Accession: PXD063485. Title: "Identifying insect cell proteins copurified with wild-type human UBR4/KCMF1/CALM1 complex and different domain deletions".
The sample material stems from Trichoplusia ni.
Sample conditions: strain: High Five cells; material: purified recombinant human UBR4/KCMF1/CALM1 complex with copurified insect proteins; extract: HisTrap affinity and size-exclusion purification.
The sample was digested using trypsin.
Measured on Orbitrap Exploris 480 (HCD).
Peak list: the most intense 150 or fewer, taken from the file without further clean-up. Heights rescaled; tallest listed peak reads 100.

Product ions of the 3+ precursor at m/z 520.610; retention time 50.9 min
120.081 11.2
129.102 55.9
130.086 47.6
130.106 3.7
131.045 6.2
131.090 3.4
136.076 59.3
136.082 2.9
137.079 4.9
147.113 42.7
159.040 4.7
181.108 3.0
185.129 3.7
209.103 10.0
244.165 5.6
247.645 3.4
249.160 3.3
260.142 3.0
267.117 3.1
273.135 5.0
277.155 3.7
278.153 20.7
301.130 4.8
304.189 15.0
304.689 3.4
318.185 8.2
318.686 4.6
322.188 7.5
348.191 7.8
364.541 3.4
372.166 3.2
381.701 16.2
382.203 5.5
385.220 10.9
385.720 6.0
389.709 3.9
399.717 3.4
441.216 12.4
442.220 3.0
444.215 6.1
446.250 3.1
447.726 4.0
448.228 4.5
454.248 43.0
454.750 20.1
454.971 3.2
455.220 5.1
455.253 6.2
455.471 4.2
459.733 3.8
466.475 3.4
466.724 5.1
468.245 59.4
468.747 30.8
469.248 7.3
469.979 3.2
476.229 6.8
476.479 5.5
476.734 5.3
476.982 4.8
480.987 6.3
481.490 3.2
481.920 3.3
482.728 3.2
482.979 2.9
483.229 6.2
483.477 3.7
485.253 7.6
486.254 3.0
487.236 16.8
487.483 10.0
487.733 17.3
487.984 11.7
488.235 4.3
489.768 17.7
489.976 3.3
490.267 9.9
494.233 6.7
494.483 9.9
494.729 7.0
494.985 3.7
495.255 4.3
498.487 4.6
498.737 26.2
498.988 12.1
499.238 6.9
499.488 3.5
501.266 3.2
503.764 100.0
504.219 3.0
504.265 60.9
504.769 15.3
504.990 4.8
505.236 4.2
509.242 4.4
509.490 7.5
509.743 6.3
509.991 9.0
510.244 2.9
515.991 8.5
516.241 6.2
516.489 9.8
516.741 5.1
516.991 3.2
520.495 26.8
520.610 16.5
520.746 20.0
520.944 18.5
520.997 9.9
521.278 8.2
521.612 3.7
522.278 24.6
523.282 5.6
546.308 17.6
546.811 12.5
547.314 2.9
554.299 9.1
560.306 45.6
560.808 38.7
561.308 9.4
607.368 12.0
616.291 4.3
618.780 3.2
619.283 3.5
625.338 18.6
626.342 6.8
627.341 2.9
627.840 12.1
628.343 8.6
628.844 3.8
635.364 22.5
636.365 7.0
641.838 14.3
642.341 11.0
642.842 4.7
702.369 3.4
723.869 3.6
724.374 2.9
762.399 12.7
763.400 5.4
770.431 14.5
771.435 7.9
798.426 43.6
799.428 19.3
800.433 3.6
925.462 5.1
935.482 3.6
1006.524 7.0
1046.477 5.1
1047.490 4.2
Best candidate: IDRHLYHALYMK, 0.99
PTMs: none | Elemental formula: C72H110N20O17S | Theoretical neutral mass: 1558.8079 Da | Matched intensity: 63% | Cleavages seen: 10 of 11 | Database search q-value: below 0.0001 | Source protein: Ribosomal protein L19 (LOC113496638, A0A7E5VTX2) | Species: Trichoplusia ni | Observed mass: 1558.808 Da
What each peak is:
- y1-H2O, 129.102
- y1-NH3, 130.086
- y1-H2O iso1, 130.106
- y1-NH3 iso1, 131.090
- immonium Y, 136.076
- immonium Y iso1, 137.079
- y1, 147.113
- int HA-CO, 181.108
- int AL, 185.129
- int HA, 209.103
- int LY-CO, 249.160
- y2-H2O, 260.142
- int YH-CO, 273.135
- int LY, 277.155
- y2, 278.153
- int YH, 301.130
- b5^2, 318.185
- b5^2 iso1, 318.686
- int HAL, 322.188
- int ALY, 348.191
- int YHA, 372.166
- y6^2, 381.701
- y6^2 iso1, 382.203
- b3, 385.220
- b6^2, 399.717
- y3, 441.216
- y3 iso1, 442.220
- b7-NH3^2, 459.733
- b7^2, 468.245
- b7^2 iso1, 468.747
- b7^2 iso2, 469.248
- int LYHA, 485.253
- int LYHA iso1, 486.254
- b8-NH3^2, 495.255
- b8^2, 503.764
- b8^2 iso1, 504.265
- b8^2 iso2, 504.769
- precursor^3, 520.610
- precursor^3 iso1, 520.944
- precursor^3 iso2, 521.278
- precursor^3 iso3, 521.612
- b4, 522.278
- b4 iso1, 523.282
- y4, 554.299
- b9^2, 560.306
- b9^2 iso1, 560.808
- b9^2 iso2, 561.308
- a5, 607.368
- y5, 625.338
- y5 iso1, 626.342
- y5 iso2, 627.341
- b5, 635.364
- b5 iso1, 636.365
- b10^2, 641.838
- b10^2 iso1, 642.341
- b10^2 iso2, 642.842
- y11^2, 723.869
- y11^2 iso1, 724.374
- y6, 762.399
- y6 iso1, 763.400
- a6, 770.431
- a6 iso1, 771.435
- b6, 798.426
- b6 iso1, 799.428
- b6 iso2, 800.433
- y7, 925.462
- b7, 935.482
- b8, 1006.524